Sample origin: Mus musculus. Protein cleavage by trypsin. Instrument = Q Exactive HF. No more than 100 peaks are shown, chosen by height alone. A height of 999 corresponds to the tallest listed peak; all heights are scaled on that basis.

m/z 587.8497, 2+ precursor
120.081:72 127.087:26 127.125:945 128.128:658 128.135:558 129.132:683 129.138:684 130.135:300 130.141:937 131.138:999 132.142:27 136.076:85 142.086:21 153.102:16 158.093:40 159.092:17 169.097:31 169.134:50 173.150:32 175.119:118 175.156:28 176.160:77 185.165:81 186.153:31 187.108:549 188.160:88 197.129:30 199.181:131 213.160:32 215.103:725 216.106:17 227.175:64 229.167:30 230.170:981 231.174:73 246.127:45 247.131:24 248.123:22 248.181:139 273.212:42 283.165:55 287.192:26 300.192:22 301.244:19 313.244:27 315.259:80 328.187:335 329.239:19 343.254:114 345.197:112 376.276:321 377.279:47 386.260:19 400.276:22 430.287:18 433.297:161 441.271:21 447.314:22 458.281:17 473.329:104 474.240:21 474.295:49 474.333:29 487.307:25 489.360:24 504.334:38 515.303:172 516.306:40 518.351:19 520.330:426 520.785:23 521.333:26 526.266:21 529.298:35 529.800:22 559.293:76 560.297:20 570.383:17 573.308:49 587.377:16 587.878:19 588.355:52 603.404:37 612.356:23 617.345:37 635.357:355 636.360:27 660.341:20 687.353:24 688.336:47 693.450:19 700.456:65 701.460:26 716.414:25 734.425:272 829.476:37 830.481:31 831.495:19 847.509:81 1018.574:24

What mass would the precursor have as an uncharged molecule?
Taking the proton mass 1.00728 off the m/z and then multiplying by 2 gives 1173.685 Da.

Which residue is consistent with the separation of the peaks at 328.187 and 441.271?
The match is leucine or isoleucine (L/I): gap 113.084, residue mass 113.084.

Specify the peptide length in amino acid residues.
9 amino acid residues.

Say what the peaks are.
127.13	reporter ion
128.13	reporter ion
128.14	reporter ion
129.13	reporter ion
129.14	reporter ion
130.14	reporter ion
130.14	reporter ion
131.14	reporter ion
132.14	reporter ion 13C
185.17	internal VI-CO
187.11	a2
199.18	internal II-CO
213.16	internal VI
215.10	b2
216.11	b2 13C
227.18	internal II
230.17	intact tag
231.17	intact tag 13C
300.19	a3
328.19	b3
376.28	y1
377.28	y1 13C
433.30	y2
441.27	b4
520.33	y3
521.33	y3 13C
617.35	y4-H2O
635.36	y4
636.36	y4 13C
716.41	y5-H2O
734.43	y5
847.51	y6

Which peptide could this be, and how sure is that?
DVIIVDSGK[TMT6plex]
Estimated probability: 0.99
Close rivals: none

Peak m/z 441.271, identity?
Assignment for m/z 441.271: b4, i.e. the first 4 residues (DVII), charge 1+.

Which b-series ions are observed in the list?
b2, b3 and b4.

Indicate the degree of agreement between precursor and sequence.
Calculated m/z: 587.8477; error: +3.4 ppm.